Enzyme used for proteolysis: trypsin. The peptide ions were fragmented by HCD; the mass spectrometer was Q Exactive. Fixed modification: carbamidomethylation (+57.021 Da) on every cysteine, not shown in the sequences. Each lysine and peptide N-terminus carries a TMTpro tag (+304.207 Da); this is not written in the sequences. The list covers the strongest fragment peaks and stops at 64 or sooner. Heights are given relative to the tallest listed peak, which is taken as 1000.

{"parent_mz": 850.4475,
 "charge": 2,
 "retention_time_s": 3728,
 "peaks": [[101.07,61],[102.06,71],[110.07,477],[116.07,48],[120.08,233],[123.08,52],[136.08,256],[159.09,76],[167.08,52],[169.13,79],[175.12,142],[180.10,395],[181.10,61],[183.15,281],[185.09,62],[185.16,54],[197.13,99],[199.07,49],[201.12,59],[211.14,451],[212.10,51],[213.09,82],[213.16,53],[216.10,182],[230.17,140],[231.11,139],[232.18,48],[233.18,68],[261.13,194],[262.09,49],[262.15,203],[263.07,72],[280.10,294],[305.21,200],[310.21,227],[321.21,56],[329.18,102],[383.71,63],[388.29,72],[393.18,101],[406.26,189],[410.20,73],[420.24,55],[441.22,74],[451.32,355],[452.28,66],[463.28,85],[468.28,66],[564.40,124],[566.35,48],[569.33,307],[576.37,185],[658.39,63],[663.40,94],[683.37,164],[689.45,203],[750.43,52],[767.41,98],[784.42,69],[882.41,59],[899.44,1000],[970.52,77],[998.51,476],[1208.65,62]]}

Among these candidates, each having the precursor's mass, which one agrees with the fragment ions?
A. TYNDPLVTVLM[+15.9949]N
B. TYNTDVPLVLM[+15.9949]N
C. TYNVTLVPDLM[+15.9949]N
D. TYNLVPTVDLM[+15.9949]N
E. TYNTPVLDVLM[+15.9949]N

Answer: B, TYNTDVPLVLM[+15.9949]N. Compare the matched b and y ions: 6 for A, 9 for B, 5 for C, 5 for D and 7 for E.

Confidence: 99%
Identified fragments: 136.08 immonium Y, 216.10 y2-CH4SO, 262.09 y2-H2O, 263.07 y2-NH3, 280.10 y2, 305.21 intact tag, 310.21 internal-VPL, 329.18 y3-CH4SO, 393.18 y3, 406.26 b1, 569.33 b2, 683.37 b3, 784.42 b4, 882.41 b5-NH3, 899.44 b5, 970.52 a6, 998.51 b6, 1208.65 b8